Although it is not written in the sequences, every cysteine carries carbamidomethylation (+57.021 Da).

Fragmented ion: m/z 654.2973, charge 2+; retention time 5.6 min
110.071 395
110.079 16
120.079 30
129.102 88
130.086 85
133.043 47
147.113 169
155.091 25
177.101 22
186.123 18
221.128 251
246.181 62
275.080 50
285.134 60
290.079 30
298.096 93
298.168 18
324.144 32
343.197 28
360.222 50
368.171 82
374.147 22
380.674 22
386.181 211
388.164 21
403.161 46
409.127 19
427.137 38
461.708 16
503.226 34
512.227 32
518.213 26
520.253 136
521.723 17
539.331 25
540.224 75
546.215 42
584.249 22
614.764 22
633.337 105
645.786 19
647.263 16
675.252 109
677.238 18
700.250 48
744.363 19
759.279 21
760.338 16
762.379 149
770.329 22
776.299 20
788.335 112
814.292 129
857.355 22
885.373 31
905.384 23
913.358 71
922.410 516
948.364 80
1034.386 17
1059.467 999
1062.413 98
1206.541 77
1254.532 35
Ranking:
#1 TFHCEICNVK - very high, 99%
Calculated monoisotopic mass: 1306.5798 Da
Intensity explained: 87%
Bonds covered: 9 of 9
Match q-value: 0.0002
Observed mass: 1306.580 Da
Order not shown by the fragments: none
Assigned peaks:
147.113  y1
246.181  y2
360.222  y3
520.253  y4
633.337  y5
762.379  y6
922.410  y7
461.708  y7^2
1059.467  y8
1206.541  y9
386.181  b3
546.215  b4
675.252  b5
788.335  b6
948.364  b7
1062.413  b8
129.102  y1-H2O
130.086  y1-NH3
343.197  y3-NH3
503.226  y4-NH3
744.363  y6-H2O
905.384  y7-NH3
521.723  y8-NH3^2
368.171  b3-H2O
770.329  b6-H2O
221.128  a2
518.213  a4
647.263  a5
760.338  a6
645.786  precursor-NH3^2
275.080  CN internal
285.134  FH internal
290.079  CE internal
298.096  HC internal
374.147  CNV internal
388.164  ICN internal
403.161  CEI internal
409.127  HCE-H2O internal
427.137  HCE internal
540.224  HCEI internal
110.071  H immonium
120.079  F immonium
133.043  C(cam) immonium

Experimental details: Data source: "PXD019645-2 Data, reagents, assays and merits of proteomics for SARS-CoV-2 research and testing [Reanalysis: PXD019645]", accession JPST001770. Protein cleavage by trypsin. Analysis was carried out on Orbitrap Fusion Lumos.